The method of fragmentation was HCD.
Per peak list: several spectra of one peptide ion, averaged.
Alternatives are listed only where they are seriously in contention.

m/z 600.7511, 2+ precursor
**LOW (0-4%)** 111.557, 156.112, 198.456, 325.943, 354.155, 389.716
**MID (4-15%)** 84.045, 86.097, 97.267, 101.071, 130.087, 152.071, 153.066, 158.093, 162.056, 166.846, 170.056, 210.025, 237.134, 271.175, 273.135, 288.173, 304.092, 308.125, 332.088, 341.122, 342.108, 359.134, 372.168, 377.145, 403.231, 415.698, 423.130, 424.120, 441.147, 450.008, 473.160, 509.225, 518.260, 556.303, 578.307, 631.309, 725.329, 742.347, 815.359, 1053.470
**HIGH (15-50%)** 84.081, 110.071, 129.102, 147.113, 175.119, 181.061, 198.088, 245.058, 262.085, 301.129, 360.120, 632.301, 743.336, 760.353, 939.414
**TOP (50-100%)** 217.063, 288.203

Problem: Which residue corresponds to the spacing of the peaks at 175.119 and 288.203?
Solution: gap=113.084; residue=leucine or isoleucine (L/I); residue mass=113.084

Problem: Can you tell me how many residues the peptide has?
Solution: The peptide has 9 residues.

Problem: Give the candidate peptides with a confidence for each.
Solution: M[Oxidation]NY[Oxidation]QNDDLR
Reliability: 99%

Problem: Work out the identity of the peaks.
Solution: 175.119 y1 | 288.203 y2 | 403.231 y3 | 518.260 y4 | 632.301 y5 | 760.353 y6 | 939.414 y7 | 1053.470 y8 | 262.085 b2 | 441.147 b3 | 158.093 y1-NH3 | 271.175 y2-NH3 | 742.347 y6-H2O | 743.336 y6-NH3 | 372.168 y6-NH3^2+ | 198.088 b2-CH4SO | 245.058 b2-NH3 | 377.145 b3-CH4SO | 423.130 b3-H2O | 424.120 b3-NH3 | 308.125 Y[Oxidation]Q internal | 473.160 QNDD internal | 84.045 imm. Q-NH3 | 86.097 imm. L/I | 101.071 imm. Q

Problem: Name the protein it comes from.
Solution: Phospho-2-dehydro-3-deoxyheptonate aldolase, Phe-sensitive (aroG, P0AB91), residues 1 to 9.

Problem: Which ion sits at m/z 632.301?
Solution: The ion y5 gives the peak at m/z 632.301; it corresponds to the last 5 residues (NDDLR), charge 1+.